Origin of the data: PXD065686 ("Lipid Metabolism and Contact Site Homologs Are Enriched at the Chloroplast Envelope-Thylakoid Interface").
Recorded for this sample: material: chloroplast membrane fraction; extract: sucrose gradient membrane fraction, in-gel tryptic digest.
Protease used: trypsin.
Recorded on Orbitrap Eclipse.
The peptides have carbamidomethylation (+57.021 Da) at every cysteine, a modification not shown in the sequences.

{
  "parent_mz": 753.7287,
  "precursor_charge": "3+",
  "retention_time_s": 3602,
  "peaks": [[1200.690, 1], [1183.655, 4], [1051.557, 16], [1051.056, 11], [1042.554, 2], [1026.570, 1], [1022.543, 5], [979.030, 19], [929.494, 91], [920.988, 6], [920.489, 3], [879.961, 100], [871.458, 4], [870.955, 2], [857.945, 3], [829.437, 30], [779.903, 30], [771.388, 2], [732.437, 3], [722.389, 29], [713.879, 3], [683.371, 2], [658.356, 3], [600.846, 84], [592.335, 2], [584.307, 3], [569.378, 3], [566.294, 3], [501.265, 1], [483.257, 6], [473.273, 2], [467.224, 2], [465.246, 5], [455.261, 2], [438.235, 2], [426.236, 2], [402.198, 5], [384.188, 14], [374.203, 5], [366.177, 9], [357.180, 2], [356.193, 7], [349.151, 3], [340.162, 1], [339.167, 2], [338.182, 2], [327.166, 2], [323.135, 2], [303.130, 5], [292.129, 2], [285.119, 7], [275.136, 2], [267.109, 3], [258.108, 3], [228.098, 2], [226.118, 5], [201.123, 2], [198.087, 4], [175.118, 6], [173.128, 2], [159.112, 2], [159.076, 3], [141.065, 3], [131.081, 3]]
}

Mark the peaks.
a2 at 131.081, b2-H2O at 141.065, b2 at 159.076, int(VT-CO) at 173.128, y1 at 175.118, b3-H2O at 198.087, int(VT) at 201.123, a4 at 275.136, b4-H2O at 285.119, b4 at 303.130, a5 at 374.203, b5-H2O at 384.188, b5 at 402.198, a6 at 473.273, b6-H2O at 483.257, b6 at 501.265, y5 at 569.378, b7-H2O at 584.307, y10-NH3^2 at 592.335, y10^2 at 600.846, y11^2 at 658.356, b8-H2O at 683.371, y12-NH3^2 at 713.879, y12^2 at 722.389, y6 at 732.437, y13-NH3^2 at 771.388, y13^2 at 779.903, y14^2 at 829.437, y15-H2O^2 at 870.955, y15^2 at 879.961, y16-H2O^2 at 920.489, y16-NH3^2 at 920.988, y16^2 at 929.494, y17^2 at 979.030, y18^2 at 1022.543, y19^2 at 1051.056, y19^2 iso1 at 1051.557, y10-NH3 at 1183.655, y10 at 1200.690

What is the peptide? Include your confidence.
GTGSVVTVDQDPNTRYPVVVR (secure, 99%)

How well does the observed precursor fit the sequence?
The error is -0.5 ppm, given a calculated m/z of 753.7291.